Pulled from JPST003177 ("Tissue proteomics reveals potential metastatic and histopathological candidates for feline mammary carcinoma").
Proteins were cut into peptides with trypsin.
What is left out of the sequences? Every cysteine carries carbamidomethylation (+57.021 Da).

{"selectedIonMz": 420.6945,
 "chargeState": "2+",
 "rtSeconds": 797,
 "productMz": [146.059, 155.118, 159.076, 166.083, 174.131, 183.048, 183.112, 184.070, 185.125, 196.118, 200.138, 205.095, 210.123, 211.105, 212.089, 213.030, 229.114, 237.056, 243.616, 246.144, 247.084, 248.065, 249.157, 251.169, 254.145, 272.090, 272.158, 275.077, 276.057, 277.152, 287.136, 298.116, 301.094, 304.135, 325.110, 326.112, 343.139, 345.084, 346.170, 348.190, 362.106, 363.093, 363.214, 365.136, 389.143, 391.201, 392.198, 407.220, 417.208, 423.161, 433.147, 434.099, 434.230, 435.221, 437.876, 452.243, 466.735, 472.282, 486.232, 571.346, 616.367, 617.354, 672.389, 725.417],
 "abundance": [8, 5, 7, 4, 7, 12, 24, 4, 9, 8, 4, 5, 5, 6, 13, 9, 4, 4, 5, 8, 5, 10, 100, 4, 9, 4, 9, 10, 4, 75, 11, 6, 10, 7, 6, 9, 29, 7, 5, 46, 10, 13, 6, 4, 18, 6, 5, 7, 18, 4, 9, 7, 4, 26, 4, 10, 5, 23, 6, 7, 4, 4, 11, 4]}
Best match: YLASCNL - moderate, 75%
Fragment annotation:
ion	m/z
a(2)+	249.157
b(2)+	277.152
b(3)+	348.190
b(4)+	435.221
y(3)-NH3+	389.143
b(4)-H2O+	417.208
internal ASCN	433.147
y(2)+	246.144
internal AS	159.076
y(2)-NH3+	229.114